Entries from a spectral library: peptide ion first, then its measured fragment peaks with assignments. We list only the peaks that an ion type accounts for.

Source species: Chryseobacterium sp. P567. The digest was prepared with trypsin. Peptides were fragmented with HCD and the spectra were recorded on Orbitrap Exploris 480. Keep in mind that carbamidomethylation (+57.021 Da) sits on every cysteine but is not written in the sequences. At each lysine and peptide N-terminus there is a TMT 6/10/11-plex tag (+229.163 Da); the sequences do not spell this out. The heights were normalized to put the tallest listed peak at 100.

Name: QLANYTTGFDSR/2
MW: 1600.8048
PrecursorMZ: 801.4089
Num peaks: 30
112.087 3 imm R-NH3
120.081 7 imm F
136.076 10 imm Y
158.093 5 y1-NH3+
175.119 12 y1+
230.170 61 cleaved tag
245.124 6 y2-NH3+
262.151 100 y2+
330.234 14 a1+
358.229 33 b1+
421.172 3 internal-TGFD
471.314 21 b2+
514.347 4 a3+
542.350 14 b3+
581.266 5 y5+
656.391 20 b4+
783.356 5 y7+
791.455 4 a5+
792.402 9 prec-H2O++
792.894 12 prec-NH3++
819.455 15 b5+
902.492 3 b6-H2O+
920.504 10 b6+
946.434 4 y8+
1021.553 4 b7+
1060.473 9 y9+
1078.565 7 b8+
1131.502 13 y10+
1244.588 12 y11+
1340.671 21 b10+
Reliability: 99%

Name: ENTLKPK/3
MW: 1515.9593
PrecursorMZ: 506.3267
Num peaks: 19
230.170 81 cleaved tag
331.218 10 a1+
359.213 21 b1+
376.275 16 y1+
415.797 10 y3++
455.318 6 y2-H2O+
472.339 11 y4++
473.328 100 y2+
500.323 8 prec-H2O+++
500.653 16 prec-NH3+++
522.824 56 b5++
522.864 8 y5++
546.305 7 a3+
571.369 4 y6-NH3++
574.303 13 b3+
579.884 32 y6++
687.385 18 b4+
830.585 7 y3+
1044.636 6 b5+
Reliability: 99%

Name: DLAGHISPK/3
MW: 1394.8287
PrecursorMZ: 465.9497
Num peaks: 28
110.071 100 imm H
167.093 5 internal-GH-CO
173.128 1 internal-IS-CO
195.088 1 internal-GH
201.123 2 internal-IS
223.155 2 internal-HI-CO
230.170 11 cleaved tag
237.168 9 y2++
251.150 2 internal-HI
345.197 6 b1+
362.203 33 b5++
376.276 29 y1+
418.745 2 b6++
430.286 3 a2+
453.256 3 b7-H2O++
458.281 7 b2+
459.948 1 prec-H2O+++
462.261 6 b7++
473.328 56 y2+
501.324 1 a3+
529.318 14 b3+
542.350 6 y3-H2O+
558.345 2 a4+
560.360 41 y3+
586.339 96 b4+
673.444 11 y4+
695.403 12 a5+
723.398 20 b5+
Reliability: 99%

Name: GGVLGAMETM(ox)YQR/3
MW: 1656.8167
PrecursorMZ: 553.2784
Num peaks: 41
112.087 2 imm R-NH3
136.076 13 imm Y
157.097 1 internal-GV
158.093 4 y1-NH3+
171.113 2 internal-LG
175.119 30 y1+
230.170 12 cleaved tag
233.095 5 internal-ME-CO
249.091 2 internal-TM(ox)
261.090 9 internal-ME
286.151 6 y2-NH3+
287.192 2 b1+
292.130 2 internal-YQ
303.178 9 y2+
316.218 1 a2+
344.213 13 b2+
415.287 22 a3+
443.282 66 b3+
449.214 5 y3-NH3+
466.241 17 y3+
478.702 2 y7-H2O++
528.371 5 a4+
549.278 13 y4-CH4SO+
556.366 25 b4+
585.393 3 a5+
613.279 9 y4+
613.387 100 b5+
650.326 35 y5-CH4SO+
656.429 22 a6+
684.424 76 b6+
714.324 19 y5+
779.368 37 y6-CH4SO+
787.472 3 a7+
815.464 10 b7+
825.353 5 y6-H2O+
843.365 16 y6+
910.408 16 y7-CH4SO+
944.507 4 b8+
974.407 5 y7+
981.451 2 y8-CH4SO+
1038.463 6 y9-CH4SO+
Reliability: 99%

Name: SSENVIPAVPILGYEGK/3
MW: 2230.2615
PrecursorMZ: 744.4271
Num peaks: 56
136.076 9 imm Y
141.102 14 internal-PA-CO
169.097 45 internal-PA
183.149 46 internal-IP-CO
193.097 2 internal-GY-CO
197.128 2 internal-VP
211.144 31 internal-IP
221.092 1 internal-GY
230.170 13 cleaved tag
265.118 1 internal-YE-CO
268.165 22 internal-PAV
282.181 2 internal-IPA
293.113 1 internal-YE
310.212 1 internal-VIP
317.201 2 b1+
324.228 9 internal-PIL
334.175 1 internal-LGY
363.205 1 y4++
365.218 2 internal-PAVP
376.276 9 y1+
381.249 6 internal-VIPA
404.234 2 b2+
433.297 43 y2+
448.257 1 y6++
463.218 1 internal-LGYE
478.302 2 internal-PAVPI
533.276 9 b3+
544.327 4 y3-H2O+
553.326 7 y8++
562.339 31 y3+
591.387 1 internal-PAVPIL
619.324 3 a4+
647.319 52 b4+
673.357 2 internal-PILGYE
718.393 23 a5+
725.402 21 y4+
728.377 1 b5-H2O+
746.387 100 b5+
764.413 1 y5-H2O+
782.423 68 y5+
831.476 6 a6+
841.455 2 b6-H2O+
842.447 2 b6-NH3+
859.470 100 b6+
877.496 1 y6-H2O+
895.507 31 y6+
956.524 3 b7+
999.563 2 a8+
1008.590 5 y7+
1027.561 25 b8+
1087.632 2 y8-H2O+
1098.635 3 a9+
1105.644 44 y8+
1126.629 20 b9+
1204.711 1 y9+
1372.804 5 y11+
Reliability: 99%

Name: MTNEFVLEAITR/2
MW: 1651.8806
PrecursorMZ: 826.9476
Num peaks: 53
112.087 6 imm R-NH3
120.081 22 imm F
157.108 3 y1-H2O+
158.093 11 y1-NH3+
175.119 66 y1+
201.086 3 internal-EA
213.159 2 internal-VL
215.139 5 internal-IT
216.097 3 internal-TN
230.170 100 cleaved tag
243.134 13 internal-LE
244.092 3 internal-NE
259.140 26 y2-NH3+
276.167 11 y2+
314.170 8 internal-LEA
333.216 32 a1+
342.203 5 internal-VLE
361.211 47 b1+
372.225 7 y3-NH3+
389.251 5 y3+
434.264 6 a2+
443.261 3 y4-NH3+
460.288 61 y4+
462.259 17 b2+
548.305 5 a3+
558.290 2 b3-H2O+
576.301 15 b3+
589.332 9 y5+
677.349 14 a4+
702.415 18 y6+
705.344 57 b4+
801.483 15 y7+
817.941 35 prec-H2O++
818.436 40 prec-NH3++
824.415 8 a5+
835.384 4 b5-NH3+
852.411 70 b5+
923.481 8 a6+
934.454 3 b6-NH3+
948.551 34 y8+
951.480 88 b6+
1059.576 5 y9-H2O+
1064.563 35 b7+
1077.594 16 y9+
1165.605 4 a8+
1174.618 6 y10-NH3+
1175.602 3 b8-H2O+
1191.636 26 y10+
1193.607 42 b8+
1264.645 32 b9+
1274.671 4 y11-H2O+
1292.684 68 y11+
1377.724 9 b10+
Reliability: 99%